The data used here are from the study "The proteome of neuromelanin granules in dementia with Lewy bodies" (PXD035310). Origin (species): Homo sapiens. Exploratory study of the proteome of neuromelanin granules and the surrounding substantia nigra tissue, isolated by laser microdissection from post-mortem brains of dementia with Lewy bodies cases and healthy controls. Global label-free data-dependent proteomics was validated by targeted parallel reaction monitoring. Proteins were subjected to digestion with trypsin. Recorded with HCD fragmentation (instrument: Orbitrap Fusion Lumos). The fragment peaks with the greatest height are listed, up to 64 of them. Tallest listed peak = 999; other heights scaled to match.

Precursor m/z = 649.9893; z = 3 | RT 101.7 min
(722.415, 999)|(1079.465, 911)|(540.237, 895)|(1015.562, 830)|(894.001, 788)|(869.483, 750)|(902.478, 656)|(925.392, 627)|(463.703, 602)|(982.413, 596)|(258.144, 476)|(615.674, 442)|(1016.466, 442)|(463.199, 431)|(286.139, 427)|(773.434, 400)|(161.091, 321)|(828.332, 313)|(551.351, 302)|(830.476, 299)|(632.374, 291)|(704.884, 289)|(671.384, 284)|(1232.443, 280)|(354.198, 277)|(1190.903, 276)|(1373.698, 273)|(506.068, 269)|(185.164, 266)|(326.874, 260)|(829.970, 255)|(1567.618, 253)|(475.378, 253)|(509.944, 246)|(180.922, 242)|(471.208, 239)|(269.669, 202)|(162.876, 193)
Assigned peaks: 463.199 is y7++ | 540.237 is y9++ | 551.351 is b5+ | 722.415 is b7+ | 828.332 is y6+ | 869.483 is b8+ | 925.392 is y7+ | 982.413 is y8+ | 1079.465 is y9+
Proposed peptide: [Carbamidomethyl]-LPGLLGNFPGPFEEEM[Oxidation]K, 0.25
Neutral mass: 1946.946 Da